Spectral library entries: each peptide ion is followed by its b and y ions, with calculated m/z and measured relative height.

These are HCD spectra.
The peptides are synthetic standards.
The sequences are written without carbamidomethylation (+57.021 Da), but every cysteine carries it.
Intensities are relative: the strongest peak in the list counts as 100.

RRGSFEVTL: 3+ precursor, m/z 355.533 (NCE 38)
132.102 : 42 = y(1)
157.108 : 6 = b(2)++
229.135 : 17 = b(4)++
233.150 : 7 = y(2)
302.669 : 21 = b(5)++
367.191 : 100 = b(6)++
416.725 : 3 = b(7)++
457.263 : 5 = b(4)
604.331 : 11 = b(5)
733.374 : 15 = b(6)

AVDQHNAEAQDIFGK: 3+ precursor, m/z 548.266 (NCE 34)
147.113 : 19 = y(1)
171.113 : 45 = b(2)
204.134 : 77 = y(2)
351.203 : 100 = y(3)
433.194 : 7 = b(8)++
464.287 : 33 = y(4)
579.314 : 39 = y(5)
615.299 : 35 = y(11)++
665.300 : 13 = b(6)
679.328 : 3 = y(12)++
707.372 : 15 = y(6)
736.337 : 13 = b(7)
736.842 : 30 = y(13)++
778.409 : 40 = y(7)
786.376 : 4 = y(14)++
865.380 : 14 = b(8)
907.452 : 16 = y(8)
936.417 : 3 = b(9)
978.489 : 23 = y(9)
1092.532 : 31 = y(10)
1229.591 : 3 = y(11)

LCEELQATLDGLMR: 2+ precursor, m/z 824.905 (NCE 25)
175.119 : 20 = y(1)
274.122 : 58 = b(2)
306.159 : 12 = y(2)
403.165 : 31 = b(3)
476.265 : 24 = y(4)
532.207 : 57 = b(4)
591.292 : 21 = y(5)
645.291 : 29 = b(5)
704.376 : 22 = y(6)
773.350 : 11 = b(6)
805.424 : 63 = y(7)
844.387 : 27 = b(7)
876.461 : 95 = y(8)
1004.519 : 100 = y(9)
1117.603 : 40 = y(10)
1246.646 : 22 = y(11)
1375.689 : 54 = y(12)

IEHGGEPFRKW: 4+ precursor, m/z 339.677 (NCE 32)
190.600 : 3 = b(3)++
205.097 : 10 = y(1)
288.157 : 2 = y(6)+++
318.684 : 3 = y(4)++
333.192 : 10 = y(2)
367.211 : 99 = y(5)++
371.858 : 26 = y(9)+++
460.243 : 5 = y(7)++
488.754 : 23 = y(8)++
489.293 : 27 = y(3)
494.236 : 3 = b(5)
557.283 : 3 = y(9)++
636.362 : 77 = y(4)
733.414 : 100 = y(5)
862.457 : 3 = y(6)
919.478 : 3 = y(7)
976.500 : 7 = y(8)

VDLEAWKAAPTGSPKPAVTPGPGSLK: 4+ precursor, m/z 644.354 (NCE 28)
147.113 : 3 = y(1)
215.103 : 41 = b(2)
251.155 : 4 = y(5)++
260.197 : 2 = y(2)
279.666 : 1 = y(6)++
328.187 : 100 = b(3)
328.192 : 100 = y(7)++
347.229 : 1 = y(3)
378.716 : 17 = y(8)++
404.250 : 2 = y(4)
421.724 : 2 = b(7)++
457.243 : 16 = b(8)++
492.761 : 5 = b(9)++
501.303 : 12 = y(5)
512.295 : 8 = y(11)++
528.266 : 9 = b(5)
530.966 : 30 = y(17)+++
541.287 : 1 = b(10)++
550.295 : 1 = b(16)+++
554.646 : 1 = y(18)+++
558.325 : 13 = y(6)
573.974 : 1 = b(17)+++
576.343 : 1 = y(12)++
591.811 : 1 = b(11)++
606.996 : 1 = b(18)+++
621.023 : 6 = y(20)+++
624.869 : 5 = y(13)++
640.679 : 1 = b(19)+++
655.377 : 78 = y(7)
663.838 : 1 = b(13)++
668.385 : 3 = y(14)++
683.049 : 10 = y(21)+++
696.896 : 11 = y(15)++
706.728 : 19 = y(22)+++
714.346 : 6 = b(6)
743.395 : 1 = b(23)+++
747.420 : 10 = y(16)++
749.743 : 24 = y(23)+++
756.425 : 8 = y(8)
776.412 : 1 = b(15)++
787.437 : 38 = y(24)+++
795.946 : 36 = y(17)++
825.780 : 27 = y(25)+++
831.465 : 4 = y(18)++
842.441 : 2 = b(7)
855.493 : 2 = y(9)
860.457 : 3 = b(17)++
866.983 : 8 = y(19)++
909.991 : 7 = b(18)++
913.478 : 7 = b(8)
926.531 : 1 = y(10)
931.031 : 3 = y(20)++
960.515 : 3 = b(19)++
984.515 : 17 = b(9)
1023.583 : 8 = y(11)
1024.070 : 1 = y(21)++
1182.615 : 1 = b(11)
1239.637 : 1 = b(12)
1248.731 : 1 = y(13)
1326.669 : 2 = b(13)
1392.785 : 1 = y(15)

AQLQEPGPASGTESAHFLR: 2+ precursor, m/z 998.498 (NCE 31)
175.119 : 8 = y(1)
200.103 : 35 = b(2)
288.203 : 4 = y(2)
313.187 : 14 = b(3)
435.271 : 6 = y(3)
441.246 : 5 = b(4)
570.288 : 9 = b(5)
572.330 : 6 = y(4)
636.820 : 11 = y(12)++
643.367 : 3 = y(5)
665.331 : 6 = y(13)++
713.857 : 44 = y(14)++
730.399 : 6 = y(6)
778.379 : 2 = y(15)++
859.442 : 3 = y(7)
960.490 : 2 = y(8)
1017.511 : 13 = y(9)
1104.543 : 13 = y(10)
1175.580 : 3 = y(11)
1272.633 : 11 = y(12)
1329.655 : 11 = y(13)
1426.707 : 100 = y(14)
1555.750 : 10 = y(15)
1683.808 : 3 = y(16)
1796.893 : 2 = y(17)

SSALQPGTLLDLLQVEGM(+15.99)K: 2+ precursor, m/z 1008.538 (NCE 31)
147.113 : 5 = y(1)
175.071 : 4 = b(2)
246.108 : 85 = b(3)
294.148 : 4 = y(2)
351.170 : 11 = y(3)
359.193 : 76 = b(4)
480.212 : 16 = y(4)
487.251 : 23 = b(5)
579.281 : 14 = y(5)
707.339 : 17 = y(6)
742.373 : 5 = b(8)
765.416 : 34 = y(14)++
820.423 : 29 = y(7)
933.507 : 13 = y(8)
1048.534 : 17 = y(9)
1161.618 : 18 = y(10)
1274.702 : 8 = y(11)
1375.750 : 7 = y(12)
1432.772 : 9 = y(13)
1529.824 : 100 = y(14)

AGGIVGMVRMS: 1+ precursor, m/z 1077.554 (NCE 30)
186.087 : 10 = b(3)
299.171 : 48 = b(4)
393.191 : 21 = y(3)
398.240 : 21 = b(5)
455.261 : 39 = b(6)
586.302 : 64 = b(7)
680.322 : 20 = y(6)
685.370 : 27 = b(8)
779.390 : 10 = y(7)
841.471 : 100 = b(9)
972.512 : 60 = b(10)

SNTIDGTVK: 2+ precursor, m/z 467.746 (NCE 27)
147.113 : 48 = y(1)
202.082 : 69 = b(2)
246.181 : 5 = y(2)
303.130 : 18 = b(3)
316.684 : 3 = y(6)++
367.208 : 4 = y(7)++
404.250 : 23 = y(4)
416.214 : 3 = b(4)
519.277 : 87 = y(5)
632.361 : 64 = y(6)
733.409 : 100 = y(7)
788.378 : 11 = b(8)

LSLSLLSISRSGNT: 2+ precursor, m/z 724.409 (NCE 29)
120.066 : 1 = y(1)
201.123 : 20 = b(2)
234.108 : 3 = y(2)
291.130 : 1 = y(3)
314.207 : 12 = b(3)
378.162 : 3 = y(4)
401.239 : 19 = b(4)
467.751 : 1 = y(9)++
514.324 : 16 = b(5)
524.293 : 1 = y(10)++
534.263 : 13 = y(5)
567.809 : 1 = y(11)++
621.295 : 40 = y(6)
624.351 : 1 = y(12)++
627.408 : 5 = b(6)
664.880 : 1 = b(13)++
714.440 : 2 = b(7)
734.379 : 29 = y(7)
821.411 : 100 = y(8)
914.556 : 1 = b(9)
934.495 : 71 = y(9)
1047.579 : 21 = y(10)
1070.657 : 8 = b(10)
1134.611 : 26 = y(11)
1157.689 : 2 = b(11)
1214.710 : 3 = b(12)
1247.695 : 5 = y(12)
1328.753 : 1 = b(13)
1334.727 : 3 = y(13)

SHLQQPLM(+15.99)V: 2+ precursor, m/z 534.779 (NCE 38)
118.086 : 5 = y(1)
225.098 : 56 = b(2)
233.624 : 3 = b(4)++
265.122 : 32 = y(2)
297.653 : 17 = b(5)++
338.182 : 38 = b(3)
346.180 : 9 = b(6)++
378.206 : 3 = y(3)
466.241 : 32 = b(4)
475.258 : 5 = y(4)
594.299 : 100 = b(5)
691.352 : 4 = b(6)
804.436 : 8 = b(7)

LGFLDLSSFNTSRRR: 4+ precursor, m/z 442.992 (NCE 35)
171.113 : 15 = b(2)
175.119 : 67 = y(1)
244.164 : 1 = y(3)++
287.680 : 1 = y(4)++
312.842 : 2 = y(7)+++
318.181 : 23 = b(3)
331.220 : 2 = y(2)
338.204 : 5 = y(5)++
341.853 : 3 = y(8)+++
370.864 : 5 = y(9)+++
395.226 : 15 = y(6)++
431.265 : 4 = b(4)
468.760 : 21 = y(7)++
512.276 : 56 = y(8)++
532.283 : 1 = b(14)+++
546.292 : 12 = b(5)
555.792 : 100 = y(9)++
612.334 : 56 = y(10)++
669.847 : 66 = y(11)++
726.389 : 26 = y(12)++

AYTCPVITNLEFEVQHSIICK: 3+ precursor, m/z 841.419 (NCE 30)
147.113 : 14 = y(1)
235.108 : 47 = b(2)
307.143 : 27 = y(2)
336.155 : 25 = b(3)
420.228 : 19 = y(3)
620.344 : 11 = y(5)
757.403 : 24 = y(6)
808.909 : 9 = y(13)++
859.433 : 21 = y(14)++
885.461 : 22 = y(7)
915.975 : 27 = y(15)++
965.509 : 9 = y(16)++
1014.035 : 100 = y(17)++
1094.050 : 17 = y(18)++
1144.574 : 18 = y(19)++
1260.641 : 16 = y(10)
1389.683 : 18 = y(11)
1717.858 : 8 = y(14)